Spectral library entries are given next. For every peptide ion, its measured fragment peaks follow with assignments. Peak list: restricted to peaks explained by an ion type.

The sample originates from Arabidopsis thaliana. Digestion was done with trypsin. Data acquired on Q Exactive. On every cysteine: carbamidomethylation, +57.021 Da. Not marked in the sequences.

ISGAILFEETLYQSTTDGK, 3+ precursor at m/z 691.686
319.160:10 "y3"
329.187:28 "b4"
424.252:5 "b5-H2O"
442.274:23 "b5"
521.267:16 "y5"
527.356:3 "a6"
555.356:11 "b6"
608.291:59 "y6"
684.412:3 "b7-H2O"
702.427:3 "b7"
719.323:30 "y7-NH3"
736.345:40 "y7"
831.459:5 "b8"
899.413:100 "y8"
1012.500:23 "y9"
1043.547:25 "b10-H2O"
1061.548:4 "b10"
1113.541:23 "y10"
1242.586:10 "y11"
1371.636:17 "y12"
1518.707:22 "y13"
Chance of being right: 99%

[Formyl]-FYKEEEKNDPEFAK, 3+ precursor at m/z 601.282
474.745:7 "y8²⁺"
494.261:7 "y4"
516.229:5 "internal-KEEE"
530.254:7 "y9-H2O²⁺"
539.747:13 "b8-H2O²⁺"
542.925:4 "y13³⁺"
548.751:13 "b8²⁺"
573.309:5 "y5-H2O"
578.257:13 "b4-H2O"
591.315:100 "y5"
595.276:21 "p-H2O³⁺"
596.270:21 "b4"
597.748:10 "b9-NH3²⁺"
606.265:41 "b9²⁺"
659.298:14 "y11-H2O²⁺"
668.303:16 "y11²⁺"
697.316:4 "a5"
706.339:20 "y6"
710.304:8 "b11-H2O²⁺"
719.310:13 "b11²⁺"
725.313:22 "b5"
732.355:27 "y12²⁺"
792.847:4 "b12²⁺"
803.357:5 "y7-NH3"
813.877:5 "y13²⁺"
820.385:41 "y7"
826.361:6 "a6"
836.353:8 "b6-H2O"
854.357:17 "b6"
948.488:5 "y8"
982.453:9 "b7"
1211.520:12 "b9"
Chance of being right: 85%